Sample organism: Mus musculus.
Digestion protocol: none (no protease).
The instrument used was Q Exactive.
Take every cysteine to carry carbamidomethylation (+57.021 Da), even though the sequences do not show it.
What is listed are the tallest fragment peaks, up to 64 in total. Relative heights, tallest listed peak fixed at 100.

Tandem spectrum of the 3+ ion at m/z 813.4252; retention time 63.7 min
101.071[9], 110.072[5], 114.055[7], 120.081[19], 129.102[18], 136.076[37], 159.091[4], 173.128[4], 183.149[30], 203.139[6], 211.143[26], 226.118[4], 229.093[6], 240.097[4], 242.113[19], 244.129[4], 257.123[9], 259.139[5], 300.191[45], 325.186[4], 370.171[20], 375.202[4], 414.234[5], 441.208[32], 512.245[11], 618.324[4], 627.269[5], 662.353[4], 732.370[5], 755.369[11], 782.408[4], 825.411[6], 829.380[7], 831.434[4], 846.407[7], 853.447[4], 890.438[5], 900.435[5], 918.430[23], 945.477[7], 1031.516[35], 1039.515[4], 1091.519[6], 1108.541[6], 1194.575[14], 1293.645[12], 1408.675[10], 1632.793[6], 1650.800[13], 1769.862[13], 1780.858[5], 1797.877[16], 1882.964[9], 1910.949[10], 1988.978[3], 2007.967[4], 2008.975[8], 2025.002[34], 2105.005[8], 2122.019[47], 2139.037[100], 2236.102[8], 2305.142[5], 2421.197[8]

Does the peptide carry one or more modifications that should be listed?
Yep: acetylation on the N-terminus.

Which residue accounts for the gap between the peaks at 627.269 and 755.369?
Here the gap is 128.100, a match for lysine (K) with its residue mass of 128.095.

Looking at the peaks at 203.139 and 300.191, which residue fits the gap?
Gap: 97.052 | Match: proline (P) | Residue mass: 97.053

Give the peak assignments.
203.139 (y2), 300.191 (y3), 414.234 (y4), 114.055 (b1), 242.113 (b2), 370.171 (b3), 441.208 (b4), 512.245 (b5), 627.269 (b6), 755.369 (b7), 918.430 (b8), 1031.516 (b9), 1194.575 (b10), 1293.645 (b11), 1408.675 (b12), 1650.800 (b14), 1797.877 (b15), 1910.949 (b16), 2025.002 (b17), 2139.037 (b18), 2236.102 (b19), 1632.793 (b14-18), 1780.858 (b15-17), 890.438 (b15-18^2+), 2007.967 (b17-17), 2122.019 (b18-17), 1882.964 (a16), 183.149 (internal-PL-28), 211.143 (internal-PL), 229.093 (internal-NN), 244.129 (internal-DK), 257.123 (internal-QQ), 325.186 (internal-NPL), 375.202 (internal-NFI), 101.071 (imm Q), 120.081 (imm F), 136.076 (imm Y), 2008.975 (b17-17 M+1)

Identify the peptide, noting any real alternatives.
(ac)-AQQAADKYLYVDKNFINNPLA
Match probability: 90%